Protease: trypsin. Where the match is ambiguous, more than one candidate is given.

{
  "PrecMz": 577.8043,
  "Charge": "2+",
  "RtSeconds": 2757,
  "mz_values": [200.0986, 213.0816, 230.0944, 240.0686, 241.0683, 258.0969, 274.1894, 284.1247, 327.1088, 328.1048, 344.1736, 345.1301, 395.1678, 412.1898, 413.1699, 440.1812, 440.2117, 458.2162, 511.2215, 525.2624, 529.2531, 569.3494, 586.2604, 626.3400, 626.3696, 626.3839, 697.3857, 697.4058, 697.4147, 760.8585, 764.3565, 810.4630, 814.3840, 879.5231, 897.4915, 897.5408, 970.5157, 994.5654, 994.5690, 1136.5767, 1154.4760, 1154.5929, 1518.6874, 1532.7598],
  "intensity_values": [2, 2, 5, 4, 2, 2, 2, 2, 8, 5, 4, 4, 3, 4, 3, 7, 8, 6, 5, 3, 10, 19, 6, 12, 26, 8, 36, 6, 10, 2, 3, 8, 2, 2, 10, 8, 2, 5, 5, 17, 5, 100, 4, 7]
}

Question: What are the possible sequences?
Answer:
1. C[Carbamidomethyl]PSLAGPPTVR - 99%

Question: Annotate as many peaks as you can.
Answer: y2 (274.1894), y5 (569.3494), y6 (626.3696), y7 (697.4058), y9 (897.5408), y10 (994.5690), b2 (258.0969), b3 (345.1301), b4 (458.2162), b5 (529.2531), b6 (586.2604), y9-H2O (879.5231), b3-H2O (327.1088), a2 (230.0944)

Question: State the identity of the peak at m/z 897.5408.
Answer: Identity of m/z 897.5408: y9 - the last 9 residues (SLAGPPTVR), charge 1+.

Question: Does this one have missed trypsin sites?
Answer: None present.

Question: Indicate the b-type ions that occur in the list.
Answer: b2, b3, b4, b5 and b6.

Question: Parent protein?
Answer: DM14 domain-containing protein (D915_002911, A0A4E0RX64), residues 476 to 486.